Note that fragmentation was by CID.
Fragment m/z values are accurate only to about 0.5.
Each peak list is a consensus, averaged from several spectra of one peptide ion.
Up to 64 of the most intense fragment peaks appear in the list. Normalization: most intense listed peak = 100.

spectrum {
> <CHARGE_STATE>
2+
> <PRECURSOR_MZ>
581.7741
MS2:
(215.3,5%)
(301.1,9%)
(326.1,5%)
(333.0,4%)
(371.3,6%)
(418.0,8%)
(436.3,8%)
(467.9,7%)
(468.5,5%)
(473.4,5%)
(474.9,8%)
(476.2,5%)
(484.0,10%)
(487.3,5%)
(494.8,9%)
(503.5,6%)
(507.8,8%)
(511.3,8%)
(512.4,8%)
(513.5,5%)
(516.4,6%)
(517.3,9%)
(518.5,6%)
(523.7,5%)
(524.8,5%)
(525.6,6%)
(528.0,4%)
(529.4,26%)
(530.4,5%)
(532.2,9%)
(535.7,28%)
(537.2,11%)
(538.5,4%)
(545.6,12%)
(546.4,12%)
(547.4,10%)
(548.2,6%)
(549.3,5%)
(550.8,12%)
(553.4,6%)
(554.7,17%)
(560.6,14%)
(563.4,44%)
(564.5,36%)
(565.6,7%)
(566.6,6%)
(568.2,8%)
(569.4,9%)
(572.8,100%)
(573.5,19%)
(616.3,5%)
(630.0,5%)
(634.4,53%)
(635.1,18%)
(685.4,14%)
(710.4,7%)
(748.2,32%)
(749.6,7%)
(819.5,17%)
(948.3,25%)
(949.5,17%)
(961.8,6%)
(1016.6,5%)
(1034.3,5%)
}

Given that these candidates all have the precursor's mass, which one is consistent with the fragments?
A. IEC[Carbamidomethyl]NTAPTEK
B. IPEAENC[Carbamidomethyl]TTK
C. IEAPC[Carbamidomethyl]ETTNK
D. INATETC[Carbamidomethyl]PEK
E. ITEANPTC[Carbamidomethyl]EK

E = ITEANPTC[Carbamidomethyl]EK. How many b and y ions match? 4 for A, 2 for B, 2 for C, 6 for D and 11 for E.

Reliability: 0.99
Marked peaks: b2 at 215.3 | b3-H2O at 326.1 | y3 at 436.3 | y8++ at 474.9 | b5-H2O at 511.3 | b5-NH3 at 512.4 | b5 at 529.4 | b5 13C at 530.4 | y4 at 537.2 | prec-H2O++ at 572.8 | y5-H2O at 616.3 | y5 at 634.4 | b7-NH3 at 710.4 | y6 at 748.2 | y7 at 819.5 | y8 at 948.3 | b9 at 1016.6